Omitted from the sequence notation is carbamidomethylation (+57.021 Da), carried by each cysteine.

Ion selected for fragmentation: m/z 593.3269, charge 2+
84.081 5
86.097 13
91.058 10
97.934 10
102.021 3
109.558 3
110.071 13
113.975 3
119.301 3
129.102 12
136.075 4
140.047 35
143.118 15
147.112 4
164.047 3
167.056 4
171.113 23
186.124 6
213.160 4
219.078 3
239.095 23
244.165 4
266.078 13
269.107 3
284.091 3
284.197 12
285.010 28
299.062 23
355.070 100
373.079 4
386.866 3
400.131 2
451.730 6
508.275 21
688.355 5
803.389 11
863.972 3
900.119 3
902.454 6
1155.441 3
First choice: AVLVDKDNSPK
Confidence in the match: confident
Not ruled out: nothing close
Modifications: none
Formula: C51H88N14O18
Theoretical neutral mass: 1184.6401 Da
Cleavages seen: 6 of 10
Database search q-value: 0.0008
Protein: 3-hydroxyisobutyryl-CoA hydrolase, mitochondrial (NEMVEDRAFT_v1g158887, A7RHZ5)
Organism: Nematostella vectensis
Precursor neutral mass: 1184.639 Da
Order taken from the database: A1-V2, K6-S9
Identified fragments: K-NH3 immonium = 84.08 | L/I immonium = 86.10 | y_1-H2O = 129.10 | a_2 = 143.12 | y_1 = 147.11 | b_2 = 171.11 | y_2 = 244.17 | b_3 = 284.20 | y_8++ = 451.73 | y_9++ = 508.28 | y_6 = 688.36 | y_7 = 803.39 | y_8 = 902.45

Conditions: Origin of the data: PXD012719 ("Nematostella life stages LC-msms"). The sample under study is from Nematostella vectensis. The proteins underwent trypsin digestion. Spectra from Q Exactive, fragmentation method HCD.